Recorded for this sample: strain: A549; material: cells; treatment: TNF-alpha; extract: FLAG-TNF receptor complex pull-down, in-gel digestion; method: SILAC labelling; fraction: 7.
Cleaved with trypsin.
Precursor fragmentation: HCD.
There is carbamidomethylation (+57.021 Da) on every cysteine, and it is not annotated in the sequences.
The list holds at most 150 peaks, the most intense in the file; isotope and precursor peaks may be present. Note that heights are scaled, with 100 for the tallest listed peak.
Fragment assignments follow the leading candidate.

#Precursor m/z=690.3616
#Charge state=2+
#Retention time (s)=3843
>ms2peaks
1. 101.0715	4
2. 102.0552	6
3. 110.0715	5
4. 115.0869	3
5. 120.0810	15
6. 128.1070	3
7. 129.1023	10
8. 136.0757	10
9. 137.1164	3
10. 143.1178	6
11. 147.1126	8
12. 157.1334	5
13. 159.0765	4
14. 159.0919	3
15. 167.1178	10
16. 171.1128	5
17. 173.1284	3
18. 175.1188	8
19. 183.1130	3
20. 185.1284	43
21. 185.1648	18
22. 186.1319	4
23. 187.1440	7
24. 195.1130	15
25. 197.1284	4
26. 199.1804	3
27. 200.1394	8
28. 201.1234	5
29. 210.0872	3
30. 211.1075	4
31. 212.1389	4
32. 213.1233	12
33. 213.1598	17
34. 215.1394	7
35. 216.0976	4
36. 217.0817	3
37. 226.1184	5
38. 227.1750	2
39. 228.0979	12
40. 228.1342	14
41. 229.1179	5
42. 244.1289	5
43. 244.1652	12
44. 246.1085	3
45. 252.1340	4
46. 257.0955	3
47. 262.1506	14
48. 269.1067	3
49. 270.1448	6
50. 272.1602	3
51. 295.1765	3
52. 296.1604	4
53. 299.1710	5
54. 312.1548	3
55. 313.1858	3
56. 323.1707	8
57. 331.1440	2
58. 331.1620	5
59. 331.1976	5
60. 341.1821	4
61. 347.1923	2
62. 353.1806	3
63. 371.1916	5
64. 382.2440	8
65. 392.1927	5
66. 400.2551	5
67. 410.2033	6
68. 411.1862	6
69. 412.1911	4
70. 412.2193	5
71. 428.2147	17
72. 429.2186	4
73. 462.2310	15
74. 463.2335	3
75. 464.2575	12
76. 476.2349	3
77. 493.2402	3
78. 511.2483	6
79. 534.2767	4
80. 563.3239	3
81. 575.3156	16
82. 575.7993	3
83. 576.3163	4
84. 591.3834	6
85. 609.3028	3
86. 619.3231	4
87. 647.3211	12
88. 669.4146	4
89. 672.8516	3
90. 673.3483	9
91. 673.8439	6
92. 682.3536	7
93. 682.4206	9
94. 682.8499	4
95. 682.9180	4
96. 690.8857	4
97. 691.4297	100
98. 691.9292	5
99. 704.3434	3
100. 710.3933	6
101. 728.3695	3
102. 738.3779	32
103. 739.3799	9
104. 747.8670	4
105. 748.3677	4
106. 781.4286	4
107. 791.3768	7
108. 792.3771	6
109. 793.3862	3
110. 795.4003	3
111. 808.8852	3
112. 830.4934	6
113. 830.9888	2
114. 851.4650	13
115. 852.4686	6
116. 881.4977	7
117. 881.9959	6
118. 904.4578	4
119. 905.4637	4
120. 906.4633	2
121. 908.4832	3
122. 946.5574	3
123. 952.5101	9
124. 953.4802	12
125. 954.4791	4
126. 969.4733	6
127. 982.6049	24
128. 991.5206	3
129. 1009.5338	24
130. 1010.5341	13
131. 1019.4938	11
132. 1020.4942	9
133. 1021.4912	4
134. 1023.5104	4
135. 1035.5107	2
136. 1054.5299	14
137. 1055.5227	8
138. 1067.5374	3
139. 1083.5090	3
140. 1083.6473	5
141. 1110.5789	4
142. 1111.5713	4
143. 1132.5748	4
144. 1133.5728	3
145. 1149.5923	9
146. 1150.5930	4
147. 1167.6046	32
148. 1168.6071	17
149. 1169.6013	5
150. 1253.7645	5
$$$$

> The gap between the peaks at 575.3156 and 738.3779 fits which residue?
The peaks are 163.0623 apart, matching tyrosine (Y) with residue mass 163.0633.

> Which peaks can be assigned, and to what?
| m/z | ion |
|---|---|
| 185.1284 | a2 |
| 738.3779 | y6 |
| 1167.6046 | y11 |
| 1009.5338 | y9 |
| 1168.6071 | y11 isotope |
| 428.2147 | b5 |
| 575.3156 | y5 |
| 462.2310 | y4 |
| 195.1130 | b2-H2O |
| 262.1506 | y2 |
| 1010.5341 | y9 isotope |
| 851.4650 | y7 |
| 213.1233 | b2 |
| 136.0757 | imm(Y) |
| 739.3799 | y6 isotope |
| 1149.5923 | y11-H2O |
| 952.5101 | y8 |
| 175.1188 | y1 |
| 410.2033 | b5-H2O |
| 270.1448 | b3 |
| 852.4686 | y7 isotope |
| 102.0552 | imm(E) |
| 511.2483 | b6-H2O |
| 1169.6013 | y11 2nd isotope |
| 371.1916 | b4 |
| 429.2186 | b5 isotope |
| 1150.5930 | y11-H2O isotope |
| 186.1319 | a2 isotope |
| 252.1340 | b3-H2O |
| 216.0976 | int. GTG |
| 576.3163 | y5 isotope |
| 1110.5789 | y10 |
| 353.1806 | b4-H2O |
| 463.2335 | y4 isotope |
| 991.5206 | y9-H2O |
| 272.1602 | int. LGT |

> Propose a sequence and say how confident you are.
[Acetyl]-GLGTGTLYIAESR
Assignment confidence: 0.99
Other possibilities: none

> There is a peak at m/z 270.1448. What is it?
Assignment for m/z 270.1448: b3, i.e. the first 3 residues (GLG), charge 1+.

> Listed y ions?
y1, y2, y4, y5, y6, y7, y8, y9, y10 and y11.

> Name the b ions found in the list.
b2, b3, b4 and b5.